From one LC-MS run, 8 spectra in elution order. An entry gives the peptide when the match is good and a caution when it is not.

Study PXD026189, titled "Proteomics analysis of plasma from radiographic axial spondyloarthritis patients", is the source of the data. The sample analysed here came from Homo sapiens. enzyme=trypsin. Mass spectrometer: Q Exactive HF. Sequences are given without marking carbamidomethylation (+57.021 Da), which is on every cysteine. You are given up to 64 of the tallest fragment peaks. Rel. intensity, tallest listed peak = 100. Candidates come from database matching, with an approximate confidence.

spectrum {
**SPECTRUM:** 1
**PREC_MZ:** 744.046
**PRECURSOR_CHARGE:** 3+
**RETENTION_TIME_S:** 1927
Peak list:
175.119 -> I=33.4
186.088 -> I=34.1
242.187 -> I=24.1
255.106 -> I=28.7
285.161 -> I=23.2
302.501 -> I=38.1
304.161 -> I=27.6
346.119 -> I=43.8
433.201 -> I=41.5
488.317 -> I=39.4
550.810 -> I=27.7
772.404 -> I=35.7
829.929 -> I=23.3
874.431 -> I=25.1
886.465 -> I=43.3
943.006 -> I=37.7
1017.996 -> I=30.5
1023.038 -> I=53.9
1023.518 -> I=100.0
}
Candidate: GQCIIN[Deamidated]SNKDDRPKDLSLR (0.75) or GQCIINSN[Deamidated]KDDRPKDLSLR (0.05)
Same sequence; the site is what is uncertain.
Peak annotations for the leading candidate: 175.119 -> y1 | 186.088 -> b2 | 346.119 -> b3 | 488.317 -> y4 | 772.404 -> y13^2+ | 829.929 -> y14^2+ | 886.465 -> y15^2+ | 943.006 -> y16^2+ | 1023.038 -> y17^2+

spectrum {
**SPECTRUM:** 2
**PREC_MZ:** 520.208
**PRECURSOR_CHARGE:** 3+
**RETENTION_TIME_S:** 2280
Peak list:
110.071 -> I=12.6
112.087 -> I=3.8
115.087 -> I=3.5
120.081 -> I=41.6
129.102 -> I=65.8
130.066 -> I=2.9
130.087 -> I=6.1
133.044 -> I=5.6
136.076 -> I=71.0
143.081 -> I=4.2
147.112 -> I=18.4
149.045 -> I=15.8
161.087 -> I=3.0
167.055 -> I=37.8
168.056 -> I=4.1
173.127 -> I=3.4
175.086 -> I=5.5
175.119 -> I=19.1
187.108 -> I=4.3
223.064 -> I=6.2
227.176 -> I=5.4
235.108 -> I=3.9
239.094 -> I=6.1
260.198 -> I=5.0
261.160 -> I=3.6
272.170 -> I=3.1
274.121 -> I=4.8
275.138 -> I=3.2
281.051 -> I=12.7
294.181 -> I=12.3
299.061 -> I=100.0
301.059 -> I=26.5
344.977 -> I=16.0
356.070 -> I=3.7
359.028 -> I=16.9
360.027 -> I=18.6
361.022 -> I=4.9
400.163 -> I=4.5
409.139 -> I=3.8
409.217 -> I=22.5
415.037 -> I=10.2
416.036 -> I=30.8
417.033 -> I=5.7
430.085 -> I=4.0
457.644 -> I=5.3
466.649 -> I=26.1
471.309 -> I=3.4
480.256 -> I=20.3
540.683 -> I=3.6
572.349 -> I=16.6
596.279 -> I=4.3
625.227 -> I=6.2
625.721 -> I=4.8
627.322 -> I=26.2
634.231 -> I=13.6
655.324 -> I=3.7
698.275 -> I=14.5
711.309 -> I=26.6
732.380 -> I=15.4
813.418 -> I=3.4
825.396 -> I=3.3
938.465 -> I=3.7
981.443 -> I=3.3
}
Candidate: YKEENDDFASFR with a calcium ion in place of two protons (+37.947 Da) (unlocalised) (0.90)
Peak annotations: 112.087 -> R-17 immonium | 120.081 -> F immonium | 136.076 -> Y immonium | 175.119 -> y1 | 275.138 -> b2-17 | 409.139 -> b6^2+ | 409.217 -> y3 | 457.644 -> b7-18^2+ | 466.649 -> b7^2+ | 480.256 -> y4 | 625.227 -> y10-18^2+ | 625.721 -> y10-17^2+ | 627.322 -> y5 | 634.231 -> y10^2+ | 698.275 -> y11^2+

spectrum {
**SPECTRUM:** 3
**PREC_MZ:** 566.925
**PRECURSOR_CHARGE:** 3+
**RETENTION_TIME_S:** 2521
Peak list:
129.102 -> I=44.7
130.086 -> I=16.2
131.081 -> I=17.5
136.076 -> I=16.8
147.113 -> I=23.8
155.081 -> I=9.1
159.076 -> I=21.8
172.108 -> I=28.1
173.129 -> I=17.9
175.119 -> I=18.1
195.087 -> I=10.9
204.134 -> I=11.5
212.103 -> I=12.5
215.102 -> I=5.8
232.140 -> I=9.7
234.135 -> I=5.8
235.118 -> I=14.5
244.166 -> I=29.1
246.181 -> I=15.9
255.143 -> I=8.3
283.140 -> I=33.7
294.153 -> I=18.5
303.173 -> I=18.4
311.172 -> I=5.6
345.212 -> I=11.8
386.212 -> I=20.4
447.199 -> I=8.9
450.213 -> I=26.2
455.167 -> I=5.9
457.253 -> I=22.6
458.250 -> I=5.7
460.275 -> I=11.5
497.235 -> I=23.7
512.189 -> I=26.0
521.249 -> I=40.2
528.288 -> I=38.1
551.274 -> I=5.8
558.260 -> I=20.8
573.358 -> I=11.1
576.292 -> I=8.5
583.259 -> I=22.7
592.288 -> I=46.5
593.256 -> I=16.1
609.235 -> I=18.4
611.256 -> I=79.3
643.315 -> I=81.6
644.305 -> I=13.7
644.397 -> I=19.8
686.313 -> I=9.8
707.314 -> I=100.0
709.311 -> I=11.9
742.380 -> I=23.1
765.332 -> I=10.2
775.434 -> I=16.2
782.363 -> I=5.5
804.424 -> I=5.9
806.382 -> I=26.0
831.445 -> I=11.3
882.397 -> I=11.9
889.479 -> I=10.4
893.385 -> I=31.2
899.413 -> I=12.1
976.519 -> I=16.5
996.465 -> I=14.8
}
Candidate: DW[Oxidation]HGVPGQVDAAM[Oxidation]AGR (0.70)
Peak annotations: 175.119 -> y1 | 232.140 -> y2 | 283.140 -> int(PGQ) | 311.172 -> int(GVPG) | 386.212 -> y4-64 | 447.199 -> b8^2+ | 450.213 -> y4 | 455.167 -> b3 | 457.253 -> y5-64 | 497.235 -> int(PGQVD) | 512.189 -> b4 | 521.249 -> y5 | 528.288 -> y6-64 | 583.259 -> a5 | 592.288 -> y6 | 611.256 -> b5 | 643.315 -> y7-64 | 707.314 -> y7 | 742.380 -> y8-64 | 765.332 -> b7 | 806.382 -> y8 | 893.385 -> b8

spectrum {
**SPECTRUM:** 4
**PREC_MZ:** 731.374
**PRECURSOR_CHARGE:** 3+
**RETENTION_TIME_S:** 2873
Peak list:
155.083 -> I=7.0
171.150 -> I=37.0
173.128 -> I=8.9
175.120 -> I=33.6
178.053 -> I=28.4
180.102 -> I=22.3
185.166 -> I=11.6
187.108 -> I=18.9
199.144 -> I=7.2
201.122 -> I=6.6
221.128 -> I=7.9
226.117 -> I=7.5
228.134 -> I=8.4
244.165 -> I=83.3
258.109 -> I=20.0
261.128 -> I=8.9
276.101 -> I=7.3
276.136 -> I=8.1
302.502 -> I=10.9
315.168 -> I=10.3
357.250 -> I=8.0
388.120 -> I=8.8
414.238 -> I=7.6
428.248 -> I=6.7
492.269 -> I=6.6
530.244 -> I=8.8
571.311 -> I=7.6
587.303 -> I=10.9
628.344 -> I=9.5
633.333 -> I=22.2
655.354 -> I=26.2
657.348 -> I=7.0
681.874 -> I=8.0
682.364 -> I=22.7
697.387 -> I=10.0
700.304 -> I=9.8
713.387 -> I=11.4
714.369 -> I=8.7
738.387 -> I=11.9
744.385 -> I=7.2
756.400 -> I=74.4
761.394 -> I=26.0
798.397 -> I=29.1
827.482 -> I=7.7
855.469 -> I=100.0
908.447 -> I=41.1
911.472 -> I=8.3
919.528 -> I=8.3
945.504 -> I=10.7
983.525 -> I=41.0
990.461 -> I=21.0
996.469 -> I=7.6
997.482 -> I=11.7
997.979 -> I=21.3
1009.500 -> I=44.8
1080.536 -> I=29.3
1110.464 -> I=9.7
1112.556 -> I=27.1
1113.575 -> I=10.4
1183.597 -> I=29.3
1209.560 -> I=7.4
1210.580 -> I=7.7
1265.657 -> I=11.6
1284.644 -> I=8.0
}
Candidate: VVNRAN[Deamidated]TVQEATFQM[Oxidation]ELPK (0.60) or VVN[Deamidated]RANTVQEATFQM[Oxidation]ELPK (0.40)
Same sequence; the site is what is uncertain.
Peak annotations for the leading candidate: 171.150 -> a2 | 173.128 -> int(TV-28) | 199.144 -> b2 | 201.122 -> int(TV) | 228.134 -> int(VQ) | 244.165 -> y2 | 258.109 -> int(QE) | 276.101 -> int(QM[Oxidation]) | 276.136 -> int(FQ) | 357.250 -> y3 | 492.269 -> b9^2+ | 633.333 -> y5 | 655.354 -> b6 | 697.387 -> y6-64 | 738.387 -> b7-18 | 756.400 -> b7 | 761.394 -> y6 | 855.469 -> b8 | 908.447 -> y7 | 945.504 -> y8-64 | 983.525 -> b9 | 997.482 -> y17^2+ | 997.979 -> y17^2+ isotope | 1009.500 -> y8 | 1080.536 -> y9 | 1112.556 -> b10 | 1183.597 -> b11 | 1209.560 -> y10 | 1284.644 -> b12

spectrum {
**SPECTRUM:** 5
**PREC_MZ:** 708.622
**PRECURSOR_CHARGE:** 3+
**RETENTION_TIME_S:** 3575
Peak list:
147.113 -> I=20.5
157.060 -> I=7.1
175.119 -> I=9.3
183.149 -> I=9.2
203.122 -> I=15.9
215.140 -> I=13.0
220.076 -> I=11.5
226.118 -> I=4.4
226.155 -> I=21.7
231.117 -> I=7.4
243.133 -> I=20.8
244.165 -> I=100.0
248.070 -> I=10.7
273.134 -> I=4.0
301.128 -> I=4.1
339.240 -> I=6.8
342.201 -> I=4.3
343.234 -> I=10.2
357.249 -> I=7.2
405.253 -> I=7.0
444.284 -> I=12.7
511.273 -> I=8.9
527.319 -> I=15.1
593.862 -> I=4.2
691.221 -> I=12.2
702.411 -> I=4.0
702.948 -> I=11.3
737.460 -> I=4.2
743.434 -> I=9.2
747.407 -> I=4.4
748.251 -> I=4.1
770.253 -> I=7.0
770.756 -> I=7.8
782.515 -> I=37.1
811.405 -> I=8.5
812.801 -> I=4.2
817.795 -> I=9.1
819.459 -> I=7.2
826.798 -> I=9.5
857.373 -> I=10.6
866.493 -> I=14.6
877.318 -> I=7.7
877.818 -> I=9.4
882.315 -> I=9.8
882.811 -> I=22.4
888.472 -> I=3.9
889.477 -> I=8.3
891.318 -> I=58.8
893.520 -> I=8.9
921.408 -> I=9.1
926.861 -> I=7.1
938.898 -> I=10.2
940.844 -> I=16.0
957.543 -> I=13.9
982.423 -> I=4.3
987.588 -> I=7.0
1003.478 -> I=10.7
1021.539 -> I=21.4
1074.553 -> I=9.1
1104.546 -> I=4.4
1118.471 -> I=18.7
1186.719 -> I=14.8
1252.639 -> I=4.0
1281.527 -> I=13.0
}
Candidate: CSYTEDAQCIDGTIEVPK + a calcium ion in place of two protons (+37.947 Da) (site open) (0.40)
Peak annotations: 147.113 -> y1 | 220.076 -> a2 | 226.155 -> y2-18 | 244.165 -> y2 | 248.070 -> b2 | 342.201 -> int(IEV) | 343.234 -> y3 | 702.948 -> precursor-17^3+ | 743.434 -> y7 | 857.373 -> y15^2+ | 938.898 -> y16^2+ | 982.423 -> y17^2+

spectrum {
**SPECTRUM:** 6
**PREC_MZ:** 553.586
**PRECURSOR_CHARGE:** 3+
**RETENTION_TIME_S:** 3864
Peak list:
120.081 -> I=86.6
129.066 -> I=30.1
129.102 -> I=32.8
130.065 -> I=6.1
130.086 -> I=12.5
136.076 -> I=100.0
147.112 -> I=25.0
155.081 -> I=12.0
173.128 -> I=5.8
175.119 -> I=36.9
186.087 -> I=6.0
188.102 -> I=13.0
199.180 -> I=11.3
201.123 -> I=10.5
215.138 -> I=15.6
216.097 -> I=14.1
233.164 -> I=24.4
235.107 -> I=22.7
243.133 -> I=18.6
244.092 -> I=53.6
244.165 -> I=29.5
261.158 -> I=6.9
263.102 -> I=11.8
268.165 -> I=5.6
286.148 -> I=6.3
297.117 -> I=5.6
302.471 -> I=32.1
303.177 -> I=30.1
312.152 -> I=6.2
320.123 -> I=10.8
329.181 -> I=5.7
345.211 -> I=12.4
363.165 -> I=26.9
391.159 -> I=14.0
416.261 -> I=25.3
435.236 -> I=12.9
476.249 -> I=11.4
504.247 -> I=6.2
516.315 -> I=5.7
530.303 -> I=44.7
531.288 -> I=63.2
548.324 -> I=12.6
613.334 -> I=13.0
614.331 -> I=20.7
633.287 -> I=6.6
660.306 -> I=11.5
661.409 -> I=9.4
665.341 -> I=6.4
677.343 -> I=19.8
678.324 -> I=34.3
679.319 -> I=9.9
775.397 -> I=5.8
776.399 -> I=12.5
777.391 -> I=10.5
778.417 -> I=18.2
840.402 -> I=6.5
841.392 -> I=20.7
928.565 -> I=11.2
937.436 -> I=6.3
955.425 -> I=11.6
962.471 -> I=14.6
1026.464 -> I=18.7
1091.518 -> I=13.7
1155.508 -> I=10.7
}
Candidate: AGDFLEAN[Deamidated]YM[Oxidation]NLQR (0.60) or AGDFLEANYM[Oxidation]N[Deamidated]LQR (0.35)
Same sequence; the site is what is uncertain.
Peak annotations for the leading candidate: 120.081 -> F immonium | 129.066 -> b2 | 136.076 -> Y immonium | 175.119 -> y1 | 215.138 -> int(LE-28) | 216.097 -> a3 | 233.164 -> int(FL-28) | 235.107 -> int(DF-28) | 243.133 -> int(LE) | 244.092 -> b3 | 261.158 -> int(FL) | 263.102 -> int(DF) | 286.148 -> y2-17 | 303.177 -> y2 | 320.123 -> int(GDF) | 363.165 -> a4 | 391.159 -> b4 | 416.261 -> y3 | 476.249 -> a5 | 504.247 -> b5 | 530.303 -> y4 | 633.287 -> b6 | 660.306 -> y5-17 | 677.343 -> y5 | 776.399 -> y6-64 | 840.402 -> y6 | 955.425 -> y7 | 962.471 -> y8-64 | 1026.464 -> y8 | 1155.508 -> y9

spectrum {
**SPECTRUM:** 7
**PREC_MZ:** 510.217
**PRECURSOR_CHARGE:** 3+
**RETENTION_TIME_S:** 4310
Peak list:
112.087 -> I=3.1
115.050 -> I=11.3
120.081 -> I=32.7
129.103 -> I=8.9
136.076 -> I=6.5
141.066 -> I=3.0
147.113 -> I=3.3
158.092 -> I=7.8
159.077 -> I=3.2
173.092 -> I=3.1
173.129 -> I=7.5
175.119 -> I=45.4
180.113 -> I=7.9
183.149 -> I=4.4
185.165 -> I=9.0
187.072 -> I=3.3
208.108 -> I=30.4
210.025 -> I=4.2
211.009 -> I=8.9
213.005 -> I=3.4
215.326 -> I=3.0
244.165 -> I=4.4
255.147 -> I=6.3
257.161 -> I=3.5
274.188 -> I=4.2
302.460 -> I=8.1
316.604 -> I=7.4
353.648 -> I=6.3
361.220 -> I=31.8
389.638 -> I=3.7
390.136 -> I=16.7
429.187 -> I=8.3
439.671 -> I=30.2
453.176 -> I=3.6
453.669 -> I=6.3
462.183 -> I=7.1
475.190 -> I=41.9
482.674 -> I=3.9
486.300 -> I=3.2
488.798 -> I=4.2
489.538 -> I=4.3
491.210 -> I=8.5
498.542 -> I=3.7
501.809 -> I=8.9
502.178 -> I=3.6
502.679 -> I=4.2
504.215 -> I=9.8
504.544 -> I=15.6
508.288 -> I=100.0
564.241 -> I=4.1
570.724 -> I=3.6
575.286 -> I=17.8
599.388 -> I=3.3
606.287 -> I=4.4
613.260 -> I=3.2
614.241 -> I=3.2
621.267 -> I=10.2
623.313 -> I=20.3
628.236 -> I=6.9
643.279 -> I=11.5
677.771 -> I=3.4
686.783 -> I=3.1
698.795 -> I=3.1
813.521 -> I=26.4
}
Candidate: GGEGTGYFVDFSVR + a calcium ion in place of two protons (+37.947 Da) (site open) (0.90)
Peak annotations: 112.087 -> R-17 immonium | 115.050 -> b2 | 120.081 -> F immonium | 136.076 -> Y immonium | 141.066 -> int(GT-18) | 158.092 -> y1-17 | 159.077 -> int(GT) | 175.119 -> y1 | 187.072 -> int(GE) | 257.161 -> y2-17 | 274.188 -> y2 | 361.220 -> y3 | 429.187 -> y11^3+ | 491.210 -> y13^3+ | 504.215 -> precursor-18^3+ | 504.544 -> precursor-17^3+ | 508.288 -> y4 | 564.241 -> y9^2+ | 643.279 -> y11^2+ | 698.795 -> y12-18^2+

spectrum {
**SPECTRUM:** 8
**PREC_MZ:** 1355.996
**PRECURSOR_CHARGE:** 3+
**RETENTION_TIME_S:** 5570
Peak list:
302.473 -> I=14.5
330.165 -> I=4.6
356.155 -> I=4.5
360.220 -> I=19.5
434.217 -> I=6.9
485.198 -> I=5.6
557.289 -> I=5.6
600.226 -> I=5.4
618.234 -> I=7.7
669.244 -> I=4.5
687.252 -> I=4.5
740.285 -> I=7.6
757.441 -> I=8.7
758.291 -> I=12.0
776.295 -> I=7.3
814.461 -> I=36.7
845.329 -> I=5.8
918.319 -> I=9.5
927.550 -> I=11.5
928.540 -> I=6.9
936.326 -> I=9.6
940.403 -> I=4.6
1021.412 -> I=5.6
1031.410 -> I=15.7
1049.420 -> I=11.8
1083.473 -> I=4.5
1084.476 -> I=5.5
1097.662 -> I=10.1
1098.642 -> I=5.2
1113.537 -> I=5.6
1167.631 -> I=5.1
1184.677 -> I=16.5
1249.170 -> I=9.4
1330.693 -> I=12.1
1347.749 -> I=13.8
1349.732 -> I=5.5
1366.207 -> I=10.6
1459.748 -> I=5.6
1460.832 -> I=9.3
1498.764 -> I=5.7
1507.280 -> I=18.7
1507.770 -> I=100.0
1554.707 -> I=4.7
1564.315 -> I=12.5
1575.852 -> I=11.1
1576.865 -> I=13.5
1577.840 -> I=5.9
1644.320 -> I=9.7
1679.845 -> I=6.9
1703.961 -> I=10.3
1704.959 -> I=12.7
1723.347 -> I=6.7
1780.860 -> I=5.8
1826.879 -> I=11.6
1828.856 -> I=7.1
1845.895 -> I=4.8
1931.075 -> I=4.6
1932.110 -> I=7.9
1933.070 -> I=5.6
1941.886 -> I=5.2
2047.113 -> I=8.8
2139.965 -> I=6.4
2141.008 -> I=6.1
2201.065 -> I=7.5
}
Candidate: IDTINLFPATLFDAYMVAQNPGEWMLSCQNLNHLK as its M+1 isotope (0.40) or IDTINLFPATLFDAYMVAQN[Deamidated]PGEWMLSCQNLNHLK (0.15)
Either deamidation, or the instrument picked a heavier isotope.
Peak annotations for the leading candidate: 330.165 -> b3 | 557.289 -> b5 | 1113.537 -> y9 | 1826.879 -> b16 | 2139.965 -> y18